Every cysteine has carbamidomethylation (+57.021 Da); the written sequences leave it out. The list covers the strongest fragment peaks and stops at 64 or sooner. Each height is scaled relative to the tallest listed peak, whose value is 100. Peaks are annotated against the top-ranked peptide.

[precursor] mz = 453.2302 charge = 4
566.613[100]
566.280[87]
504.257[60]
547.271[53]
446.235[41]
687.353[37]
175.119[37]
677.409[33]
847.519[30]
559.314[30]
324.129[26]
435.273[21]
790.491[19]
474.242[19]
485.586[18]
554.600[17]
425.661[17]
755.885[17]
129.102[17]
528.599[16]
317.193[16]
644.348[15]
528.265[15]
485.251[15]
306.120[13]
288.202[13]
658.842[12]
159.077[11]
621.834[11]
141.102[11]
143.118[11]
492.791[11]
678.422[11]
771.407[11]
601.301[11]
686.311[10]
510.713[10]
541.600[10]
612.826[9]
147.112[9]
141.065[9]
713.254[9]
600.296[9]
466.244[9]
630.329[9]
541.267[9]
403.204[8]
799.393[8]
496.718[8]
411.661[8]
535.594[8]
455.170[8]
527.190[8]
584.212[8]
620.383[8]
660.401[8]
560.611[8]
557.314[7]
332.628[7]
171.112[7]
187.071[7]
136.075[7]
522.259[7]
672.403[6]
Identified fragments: 566.613 -> y13^3 13C, 566.280 -> y13^3, 504.257 -> y11^3, 547.271 -> y12^3, 687.353 -> y10^2, 175.119 -> y1, 677.409 -> y4, 847.519 -> y6, 324.129 -> int. GEH, 435.273 -> y3, 790.491 -> y5, 755.885 -> y11^2, 306.120 -> int. GEH-H2O, 288.202 -> y2, 159.077 -> int. GE-CO, 621.834 -> y9^2, 143.118 -> a2, 492.791 -> y7^2, 510.713 -> b9^2, 612.826 -> y9-H2O^2, 455.170 -> int. GEHM, 527.190 -> int. EHME, 557.314 -> y8^2, 171.112 -> b2, 187.071 -> int. GE
Interpretation: IGEHMEEHGIK[+114.0429]FIR
ID confidence: near certain, 99%
Mods: a diglycine remnant of ubiquitin on K11 | Elemental formula: C79H124N24O23S | Monoisotopic mass: 1808.8992 Da | Precursor mass error: -4.1 ppm | Share of listed intensity explained: 58% | Protein: Thioredoxin reductase 1, cytoplasmic (Txnrd1, Q9JMH6) | Protein positions: 350-363 | Neutral mass: 1808.892 Da

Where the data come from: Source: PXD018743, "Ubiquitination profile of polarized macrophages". Source species: Mus musculus. The digestion used trypsin. Acquisition: HCD on Q Exactive.